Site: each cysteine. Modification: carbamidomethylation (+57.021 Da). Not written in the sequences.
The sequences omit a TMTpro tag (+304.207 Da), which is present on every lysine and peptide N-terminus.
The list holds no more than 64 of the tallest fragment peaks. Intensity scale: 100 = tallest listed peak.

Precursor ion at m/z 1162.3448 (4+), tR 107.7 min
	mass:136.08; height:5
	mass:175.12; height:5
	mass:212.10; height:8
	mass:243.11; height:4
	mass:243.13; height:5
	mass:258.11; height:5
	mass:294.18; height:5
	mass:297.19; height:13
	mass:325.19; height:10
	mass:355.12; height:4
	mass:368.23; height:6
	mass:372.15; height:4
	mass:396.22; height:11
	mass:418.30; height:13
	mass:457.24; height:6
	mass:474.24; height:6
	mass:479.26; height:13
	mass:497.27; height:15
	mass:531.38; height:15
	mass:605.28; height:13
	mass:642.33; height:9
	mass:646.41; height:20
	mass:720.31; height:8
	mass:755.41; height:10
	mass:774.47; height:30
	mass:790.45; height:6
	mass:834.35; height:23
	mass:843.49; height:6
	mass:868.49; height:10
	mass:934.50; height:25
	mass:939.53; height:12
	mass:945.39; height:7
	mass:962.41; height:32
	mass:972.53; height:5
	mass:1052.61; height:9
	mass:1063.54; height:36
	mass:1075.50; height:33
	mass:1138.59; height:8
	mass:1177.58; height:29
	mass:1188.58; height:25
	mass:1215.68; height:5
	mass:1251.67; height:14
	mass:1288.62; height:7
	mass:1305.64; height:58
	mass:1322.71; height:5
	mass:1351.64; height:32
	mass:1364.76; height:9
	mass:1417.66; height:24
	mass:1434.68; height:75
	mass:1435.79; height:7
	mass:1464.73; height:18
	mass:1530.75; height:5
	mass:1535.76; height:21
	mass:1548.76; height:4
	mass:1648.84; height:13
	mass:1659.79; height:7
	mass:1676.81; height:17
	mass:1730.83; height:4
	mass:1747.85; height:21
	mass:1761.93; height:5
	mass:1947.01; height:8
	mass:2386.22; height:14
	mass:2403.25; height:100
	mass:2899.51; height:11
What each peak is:
| m/z | ion |
|---|---|
| 136.08 | immonium Y |
| 175.12 | y1 |
| 212.10 | internal PGG |
| 243.11 | internal NQ |
| 243.13 | internal EL |
| 258.11 | internal QE |
| 294.18 | internal PPV |
| 325.19 | internal PGGI |
| 372.15 | internal ENQ |
| 396.22 | internal PGGIA |
| 418.30 | b1 |
| 457.24 | internal PPVY |
| 474.24 | y4 |
| 497.27 | internal PGGIAT |
| 531.38 | b2 |
| 605.28 | y5 |
| 642.33 | internal PPVYGQ |
| 646.41 | b3 |
| 720.31 | y6 |
| 774.47 | b4 |
| 834.35 | y7 |
| 934.50 | b5 |
| 945.39 | y8-17 |
| 962.41 | y8 |
| 1063.54 | b6 |
| 1075.50 | y9 |
| 1177.58 | b7 |
| 1188.58 | y10 |
| 1288.62 | b8-17 |
| 1305.64 | b8 |
| 1351.64 | y11 |
| 1417.66 | b9-17 |
| 1434.68 | b9 |
| 1464.73 | y12 |
| 1530.75 | b10-17 |
| 1535.76 | y13 |
| 1648.84 | y14 |
| 1659.79 | b11-17 |
| 1676.81 | b11 |
| 1730.83 | b12-17 |
| 1747.85 | b12 |
| 1761.93 | y15 |
| 1947.01 | y17 |
| 2386.22 | y21-17 |
| 2403.25 | y21 |
| 2899.51 | y27 |
Best candidate: LLDQCENQELEAPGGIATPPVYGQLLALYLLQNDMNNAR [high, 99%]
Chemical formula: C197[13C]7H326N52[15N]2O65S2
Theoretical neutral mass: 4645.3481 Da
Matched intensity: 85%
Cleavages seen: 26 of 38
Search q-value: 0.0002
Observed mass: 4645.350 Da
Order not shown by the fragments: L10-E11, P13-T18, P19-Y22, G23-Q24, N36-A38

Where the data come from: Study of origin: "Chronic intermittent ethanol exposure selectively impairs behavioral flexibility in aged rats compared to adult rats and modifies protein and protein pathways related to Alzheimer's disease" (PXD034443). The sample material stems from Rattus norvegicus. Conditions of this sample: material: hippocampus; time: young adult (8 weeks old at start); tmt mix: ethanol gavage and water gavage rats; fraction: 8. The protease here was trypsin. The mass spectrometer was Q Exactive HF.